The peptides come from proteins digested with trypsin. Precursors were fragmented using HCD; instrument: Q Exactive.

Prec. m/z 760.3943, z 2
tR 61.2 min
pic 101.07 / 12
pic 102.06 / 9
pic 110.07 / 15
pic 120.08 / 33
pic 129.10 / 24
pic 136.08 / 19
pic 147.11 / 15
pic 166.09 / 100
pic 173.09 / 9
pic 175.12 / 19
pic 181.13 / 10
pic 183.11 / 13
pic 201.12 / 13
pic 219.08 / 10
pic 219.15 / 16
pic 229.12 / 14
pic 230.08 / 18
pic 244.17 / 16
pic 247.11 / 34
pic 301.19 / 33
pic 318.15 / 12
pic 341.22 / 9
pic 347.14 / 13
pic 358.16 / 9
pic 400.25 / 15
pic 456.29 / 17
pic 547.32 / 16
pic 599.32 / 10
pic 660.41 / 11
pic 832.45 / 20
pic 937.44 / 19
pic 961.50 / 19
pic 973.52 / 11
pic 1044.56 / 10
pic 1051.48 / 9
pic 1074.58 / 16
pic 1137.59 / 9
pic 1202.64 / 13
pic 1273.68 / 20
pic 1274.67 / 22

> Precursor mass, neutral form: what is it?
1518.774 Da, from (m/z − 1.00728) × 2.

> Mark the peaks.
102.06: imm E | 120.08: imm F | 129.10: y1-H2O | 147.11: y1 | 183.11: b2-CH4SO | 244.17: y2 | 247.11: b2 | 301.19: y3 | 318.15: b3 | 347.14: internal-M(+15.99)AGA | 400.25: y4 | 547.32: y5 | 660.41: y6 | 832.45: y8 | 961.50: y9 | 1074.58: y10 | 1202.64: y12 | 1273.68: y13

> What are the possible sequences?
1. VM(+15.99)AGALEGDIFVGPK | 99%

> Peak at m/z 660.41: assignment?
Identity of m/z 660.41: y6 - the last 6 residues (IFVGPK), charge 1+.